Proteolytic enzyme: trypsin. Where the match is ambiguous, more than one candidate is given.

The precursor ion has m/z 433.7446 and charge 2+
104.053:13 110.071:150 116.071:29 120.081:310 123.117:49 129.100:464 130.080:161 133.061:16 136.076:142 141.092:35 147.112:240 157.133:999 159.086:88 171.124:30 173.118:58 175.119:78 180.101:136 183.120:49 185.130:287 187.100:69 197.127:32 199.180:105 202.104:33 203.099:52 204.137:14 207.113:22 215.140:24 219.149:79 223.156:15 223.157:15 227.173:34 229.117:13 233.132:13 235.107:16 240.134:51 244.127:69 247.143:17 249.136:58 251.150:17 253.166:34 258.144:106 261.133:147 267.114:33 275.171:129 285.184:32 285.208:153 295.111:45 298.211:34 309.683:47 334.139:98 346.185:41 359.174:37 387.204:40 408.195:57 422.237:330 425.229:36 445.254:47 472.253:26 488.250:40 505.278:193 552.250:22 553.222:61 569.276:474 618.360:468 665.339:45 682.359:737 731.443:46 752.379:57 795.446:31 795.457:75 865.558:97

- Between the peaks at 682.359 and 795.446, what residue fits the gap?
  The gap is 113.087, which matches leucine or isoleucine (L/I), residue mass 113.084.

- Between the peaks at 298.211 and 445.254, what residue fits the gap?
  A residue mass of 147.035, that of methionine (M) with oxidation, matches the observed gap of 147.043.

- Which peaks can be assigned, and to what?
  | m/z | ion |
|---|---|
| 147.11 | y1 |
| 275.17 | y2 |
| 422.24 | y3 |
| 569.28 | y4 |
| 682.36 | y5 |
| 795.45 | y6 |
| 185.13 | b2 |
| 298.21 | b3 |
| 445.25 | b4 |
| 258.14 | y2-NH3 |
| 505.28 | y4-CH4SO |
| 552.25 | y4-NH3 |
| 618.36 | y5-CH4SO |
| 665.34 | y5-NH3 |
| 731.44 | y6-CH4SO |
| 157.13 | a2 |
| 425.23 | prec-NH3(2+) |
| 199.18 | int(LI-CO) |
| 227.17 | int(LI) |
| 267.11 | int(M[+15.9949]F-CO) |
| 295.11 | int(M[+15.9949]F) |
| 408.20 | int(IM[+15.9949]F) |
| 104.05 | immonium M |
| 120.08 | immonium F |

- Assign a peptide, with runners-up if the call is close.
  * ALIM[+15.9949]FQK [confident, 99%]